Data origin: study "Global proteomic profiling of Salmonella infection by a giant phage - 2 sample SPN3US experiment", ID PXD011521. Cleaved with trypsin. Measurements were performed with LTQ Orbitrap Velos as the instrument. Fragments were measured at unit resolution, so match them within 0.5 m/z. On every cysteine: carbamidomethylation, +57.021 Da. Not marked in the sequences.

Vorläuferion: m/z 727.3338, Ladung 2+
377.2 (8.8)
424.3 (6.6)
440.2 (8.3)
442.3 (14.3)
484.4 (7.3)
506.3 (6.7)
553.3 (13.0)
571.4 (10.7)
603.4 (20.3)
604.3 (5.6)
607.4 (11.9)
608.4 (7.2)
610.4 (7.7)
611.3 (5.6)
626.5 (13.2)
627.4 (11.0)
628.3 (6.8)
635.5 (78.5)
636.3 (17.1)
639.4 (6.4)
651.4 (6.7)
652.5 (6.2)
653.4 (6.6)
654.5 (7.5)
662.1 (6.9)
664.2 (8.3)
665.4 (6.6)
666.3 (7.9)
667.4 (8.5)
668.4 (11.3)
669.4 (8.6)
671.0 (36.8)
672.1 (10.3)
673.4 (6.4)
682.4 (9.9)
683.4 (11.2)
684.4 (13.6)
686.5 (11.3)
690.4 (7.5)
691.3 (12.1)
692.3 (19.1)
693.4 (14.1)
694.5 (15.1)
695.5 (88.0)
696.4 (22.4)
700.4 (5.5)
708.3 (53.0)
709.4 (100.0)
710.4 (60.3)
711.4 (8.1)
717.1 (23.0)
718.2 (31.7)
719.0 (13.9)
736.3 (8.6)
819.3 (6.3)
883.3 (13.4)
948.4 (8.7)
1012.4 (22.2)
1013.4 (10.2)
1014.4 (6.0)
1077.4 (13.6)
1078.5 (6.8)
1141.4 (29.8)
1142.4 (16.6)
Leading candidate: IAKEEM[+15.9949]ETEMAR
ID confidence: 98%
Other candidates: nothing close
Modified residues: oxidation on M6 | Precursor error: -4.0 ppm | Intensity explained: 34% | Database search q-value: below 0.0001 | Residues the ladder does not order: M10-R12
Identified fragments: 635.5 y10++; 671.0 y11++; 718.2 precursor-H2O++; 1141.4 y9+; 1012.4 y8+; 1142.4 y9+ M+1; 442.3 b4+ or y7++; 1077.4 b9+; 883.3 y7+; 553.3 b5-H2O+; 607.4 y5+; 571.4 b5+ or y9++; 1013.4 y8+ M+1; 377.2 y3+; 948.4 b8+; 736.3 y6+; 1078.5 b9+ M+1; 506.3 y4+; 424.3 b4-H2O+; 819.3 a7+; 700.4 b6-H2O+